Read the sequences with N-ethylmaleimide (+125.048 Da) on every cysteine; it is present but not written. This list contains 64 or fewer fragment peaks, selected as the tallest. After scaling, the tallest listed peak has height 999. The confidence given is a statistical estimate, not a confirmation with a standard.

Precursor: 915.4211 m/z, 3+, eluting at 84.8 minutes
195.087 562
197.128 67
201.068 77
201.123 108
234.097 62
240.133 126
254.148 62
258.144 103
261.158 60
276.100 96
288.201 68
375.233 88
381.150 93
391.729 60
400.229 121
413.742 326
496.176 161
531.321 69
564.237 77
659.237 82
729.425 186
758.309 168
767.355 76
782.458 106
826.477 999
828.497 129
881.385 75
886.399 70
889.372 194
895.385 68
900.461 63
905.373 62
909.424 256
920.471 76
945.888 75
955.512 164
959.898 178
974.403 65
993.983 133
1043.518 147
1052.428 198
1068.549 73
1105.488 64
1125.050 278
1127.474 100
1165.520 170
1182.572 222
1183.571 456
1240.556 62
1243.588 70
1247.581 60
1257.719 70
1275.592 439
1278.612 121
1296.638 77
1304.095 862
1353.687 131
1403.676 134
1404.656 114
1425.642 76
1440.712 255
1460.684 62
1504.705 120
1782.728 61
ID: unknown
Observed mass: 2743.241 Da

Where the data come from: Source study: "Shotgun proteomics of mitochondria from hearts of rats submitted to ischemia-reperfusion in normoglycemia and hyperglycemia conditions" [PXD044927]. Taxonomy: Rattus norvegicus. Experimental condition: material: cardiac mitochondria; treatment: ex vivo ischemia-reperfusion; medium: hyperglycemic Krebs-Henseleit buffer. Digestion protease: trypsin. The instrument was Q Exactive HF.